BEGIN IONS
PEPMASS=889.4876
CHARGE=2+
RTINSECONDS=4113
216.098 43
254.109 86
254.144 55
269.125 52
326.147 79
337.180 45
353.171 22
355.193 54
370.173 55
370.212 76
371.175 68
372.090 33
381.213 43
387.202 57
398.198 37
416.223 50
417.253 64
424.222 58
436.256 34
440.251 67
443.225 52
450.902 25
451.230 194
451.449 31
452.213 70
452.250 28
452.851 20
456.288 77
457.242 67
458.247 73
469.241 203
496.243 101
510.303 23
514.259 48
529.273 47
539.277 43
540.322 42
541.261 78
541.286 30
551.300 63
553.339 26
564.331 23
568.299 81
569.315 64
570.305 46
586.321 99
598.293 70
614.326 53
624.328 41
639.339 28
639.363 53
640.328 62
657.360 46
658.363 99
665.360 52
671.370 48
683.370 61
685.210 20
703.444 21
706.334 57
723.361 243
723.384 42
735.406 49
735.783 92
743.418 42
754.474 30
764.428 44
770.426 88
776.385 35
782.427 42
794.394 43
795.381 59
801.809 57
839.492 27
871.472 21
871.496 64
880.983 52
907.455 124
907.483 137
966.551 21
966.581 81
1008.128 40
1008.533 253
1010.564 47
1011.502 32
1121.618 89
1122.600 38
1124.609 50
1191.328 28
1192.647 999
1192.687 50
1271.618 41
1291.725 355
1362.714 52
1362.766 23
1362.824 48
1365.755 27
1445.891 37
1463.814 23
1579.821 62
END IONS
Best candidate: TVNTAVAITLAC[Carbamidomethyl]FGLAR
Certainty: 99%
PTMs: carbamidomethylation on C12; Theoretical neutral mass: 1776.9556 Da; Precursor mass error: +2.8 ppm; Bond coverage: 10 of 16; Source protein: Arginase-1 (ARG1, P05089); Location: 292-308; Protein's organism: Homo sapiens
Explained peaks: 216.098 = internal NT | 398.198 = b4-H2O+ | 469.241 = b5-H2O+ | 586.321 = b6+ | 639.339 = b7-H2O+ | 640.328 = b7-NH3+ | 657.360 = b7+ | 706.334 = y6-NH3+ | 723.361 = y6+ | 794.394 = y7+ | 871.496 = b9+ | 880.983 = parent-NH3++ | 907.483 = y8+ | 966.551 = b10-H2O+ | 1008.533 = y9+ | 1121.618 = y10+ | 1192.647 = y11+ | 1291.725 = y12+ | 1362.714 = b13+ | 1362.766 = y13+ | 1463.814 = y14+

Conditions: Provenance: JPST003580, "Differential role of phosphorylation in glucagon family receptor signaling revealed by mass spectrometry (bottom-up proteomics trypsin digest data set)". Biological source: Homo sapiens. The sample: strain: FreeStyle 293-F; material: cells; treatment: vehicle (DMSO); time: 10 min. Protease for the digest: trypsin.